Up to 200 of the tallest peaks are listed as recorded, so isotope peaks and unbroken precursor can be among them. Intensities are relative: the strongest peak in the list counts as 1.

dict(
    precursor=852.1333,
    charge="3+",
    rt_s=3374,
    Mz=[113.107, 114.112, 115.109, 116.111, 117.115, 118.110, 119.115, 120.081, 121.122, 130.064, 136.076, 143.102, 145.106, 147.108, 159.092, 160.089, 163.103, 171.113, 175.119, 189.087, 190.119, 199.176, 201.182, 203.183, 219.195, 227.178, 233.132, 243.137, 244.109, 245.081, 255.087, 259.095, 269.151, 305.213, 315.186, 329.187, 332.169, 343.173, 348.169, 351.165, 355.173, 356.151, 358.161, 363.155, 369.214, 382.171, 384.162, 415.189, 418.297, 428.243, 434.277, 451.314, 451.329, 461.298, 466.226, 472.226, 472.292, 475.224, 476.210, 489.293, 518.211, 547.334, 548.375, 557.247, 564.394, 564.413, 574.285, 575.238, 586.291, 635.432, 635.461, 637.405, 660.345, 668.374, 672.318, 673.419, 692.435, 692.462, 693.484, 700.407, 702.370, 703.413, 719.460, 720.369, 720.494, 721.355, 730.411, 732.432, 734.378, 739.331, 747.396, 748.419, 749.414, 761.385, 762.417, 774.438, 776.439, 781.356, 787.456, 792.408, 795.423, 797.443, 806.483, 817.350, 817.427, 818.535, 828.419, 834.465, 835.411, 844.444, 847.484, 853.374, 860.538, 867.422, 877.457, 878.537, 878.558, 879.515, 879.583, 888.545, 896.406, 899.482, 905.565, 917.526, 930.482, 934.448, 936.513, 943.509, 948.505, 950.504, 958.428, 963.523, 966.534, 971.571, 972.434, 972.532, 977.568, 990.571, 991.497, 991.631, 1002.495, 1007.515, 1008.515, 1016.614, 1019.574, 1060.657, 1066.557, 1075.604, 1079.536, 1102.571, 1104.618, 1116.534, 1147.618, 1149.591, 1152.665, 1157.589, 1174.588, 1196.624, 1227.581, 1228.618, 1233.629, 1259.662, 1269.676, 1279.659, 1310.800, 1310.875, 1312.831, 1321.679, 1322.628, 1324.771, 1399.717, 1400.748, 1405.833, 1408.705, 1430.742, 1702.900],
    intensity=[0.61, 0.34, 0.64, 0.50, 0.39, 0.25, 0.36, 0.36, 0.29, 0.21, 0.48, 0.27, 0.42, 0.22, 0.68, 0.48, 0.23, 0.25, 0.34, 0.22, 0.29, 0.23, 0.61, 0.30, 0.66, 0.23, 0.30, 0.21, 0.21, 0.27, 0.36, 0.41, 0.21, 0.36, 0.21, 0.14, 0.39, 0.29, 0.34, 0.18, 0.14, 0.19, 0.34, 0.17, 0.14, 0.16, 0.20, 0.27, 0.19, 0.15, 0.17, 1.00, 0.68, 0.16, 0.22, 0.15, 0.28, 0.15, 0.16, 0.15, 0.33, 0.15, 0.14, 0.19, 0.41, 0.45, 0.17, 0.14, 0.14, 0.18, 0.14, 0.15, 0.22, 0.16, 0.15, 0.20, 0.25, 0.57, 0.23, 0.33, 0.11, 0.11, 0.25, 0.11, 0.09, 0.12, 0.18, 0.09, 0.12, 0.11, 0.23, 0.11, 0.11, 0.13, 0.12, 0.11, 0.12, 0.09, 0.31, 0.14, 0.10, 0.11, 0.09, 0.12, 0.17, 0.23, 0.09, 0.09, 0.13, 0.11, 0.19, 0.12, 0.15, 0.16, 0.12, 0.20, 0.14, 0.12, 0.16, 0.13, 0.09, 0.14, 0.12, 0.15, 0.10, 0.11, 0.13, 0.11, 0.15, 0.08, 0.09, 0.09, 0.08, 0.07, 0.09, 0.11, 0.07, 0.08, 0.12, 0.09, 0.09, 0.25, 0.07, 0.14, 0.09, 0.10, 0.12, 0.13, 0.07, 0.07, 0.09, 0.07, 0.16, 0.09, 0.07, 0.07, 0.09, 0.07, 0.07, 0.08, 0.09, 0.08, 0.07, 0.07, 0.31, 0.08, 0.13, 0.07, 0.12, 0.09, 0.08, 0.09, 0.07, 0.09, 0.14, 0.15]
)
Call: LLIEDYPYAADGLEIWGAIK(+304.21)
Estimated probability: 90%
Molecular formula: C114[13C]7H184N25[15N]O34
Theoretical neutral mass: 2553.3673 Da
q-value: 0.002
Precursor neutral mass: 2553.378 Da
Order not fixed by the main ion series: I3-Y6, D11-E14
Assigned peaks:
mz,ion
451.314,y1
159.092,Imm-W
115.109,tag reporter
113.107,tag reporter
692.462,y4
116.111,tag reporter
136.076,Imm-Y
564.394,y2
117.115,tag reporter
119.115,tag reporter
305.213,whole tag
114.112,tag reporter
121.122,tag reporter
1007.515,b8
118.110,tag reporter
747.396,b6
227.178,b2
878.537,y5
635.432,y3
730.411,y11-17(2+)
703.413,y10(2+)
774.438,y12(2+)
844.444,b7
991.631,y6
1149.591,b10
1008.515,b8 isotope

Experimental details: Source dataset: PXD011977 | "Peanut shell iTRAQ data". Sample organism: Arachis hypogaea. The sample: run type: fraction series; material: shell; extract: high-pH reversed-phase peptide fraction; itraq channels: mixed treatment conditions. Proteolysis: trypsin. Spectra from TripleTOF 5600.